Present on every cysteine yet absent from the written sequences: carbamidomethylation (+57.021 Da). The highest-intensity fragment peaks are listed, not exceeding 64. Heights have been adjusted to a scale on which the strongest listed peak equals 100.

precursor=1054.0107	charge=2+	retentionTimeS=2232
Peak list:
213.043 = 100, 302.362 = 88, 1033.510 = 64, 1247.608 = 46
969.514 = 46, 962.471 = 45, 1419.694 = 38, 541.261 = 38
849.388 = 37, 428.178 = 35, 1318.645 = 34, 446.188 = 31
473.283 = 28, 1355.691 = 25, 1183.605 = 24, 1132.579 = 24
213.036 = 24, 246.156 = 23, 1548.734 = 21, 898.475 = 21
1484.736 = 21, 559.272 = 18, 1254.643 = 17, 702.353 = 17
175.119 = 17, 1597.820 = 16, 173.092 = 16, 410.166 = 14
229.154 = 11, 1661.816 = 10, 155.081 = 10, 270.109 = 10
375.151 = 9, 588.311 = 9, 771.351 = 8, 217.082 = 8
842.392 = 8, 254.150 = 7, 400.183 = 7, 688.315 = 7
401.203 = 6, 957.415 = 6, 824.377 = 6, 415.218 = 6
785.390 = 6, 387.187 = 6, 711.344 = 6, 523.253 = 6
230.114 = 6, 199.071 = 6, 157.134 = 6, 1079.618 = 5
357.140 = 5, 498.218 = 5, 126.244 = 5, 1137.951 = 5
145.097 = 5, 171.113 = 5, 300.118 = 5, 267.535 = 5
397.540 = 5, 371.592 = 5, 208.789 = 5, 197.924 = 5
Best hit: GTDTALETADVALM(+15.99)NDNLAR, probability 90%
PTMs: oxidation on M14
Precursor error: +8.0 ppm
Share of listed intensity explained: 71%
Backbone bonds with an ion: 15 of 19
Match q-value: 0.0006
Neutral mass: 2106.007 Da
Ion assignments: y1 +R 175.119, y2 +A 246.156, y4 +NL 473.283, y5 +D 588.311, y6 +N 702.353, y7 +M(+15.99) 849.388, y8 +L 962.471, y9 +A 1033.510, y10 +V 1132.579, y11 +D 1247.608, y12 +A 1318.645, y13 +T 1419.694, y14 +E 1548.734, y15 +L 1661.816, b4 375.151, b5 +A 446.188, b6 +L 559.272, b7 +E 688.315, y7-64 785.390, y8-64 898.475, y9-64 969.514, y11-64 1183.605, y12-64 1254.643, y13-64 1355.691, y14-64 1484.736, y15-64 1597.820, b4-18 357.140, b5-18 428.178, b6-18 541.261, b8-18 771.351, b9-18 842.392, b10-18 957.415, internal-TA-28 145.097, internal-TA-18 155.081, internal-VA 171.113, internal-TA 173.092, internal-TD-18 199.071, internal-TD 217.082, internal-TADV 387.187, internal-DTAL 401.203, internal-TALE 415.218

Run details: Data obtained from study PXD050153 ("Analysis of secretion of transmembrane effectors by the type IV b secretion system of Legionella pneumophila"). Sampled organism(s): Legionella pneumophila. Proteins were proteolysed with trypsin. Fragmentation was carried out by HCD, with Q Exactive as the instrument.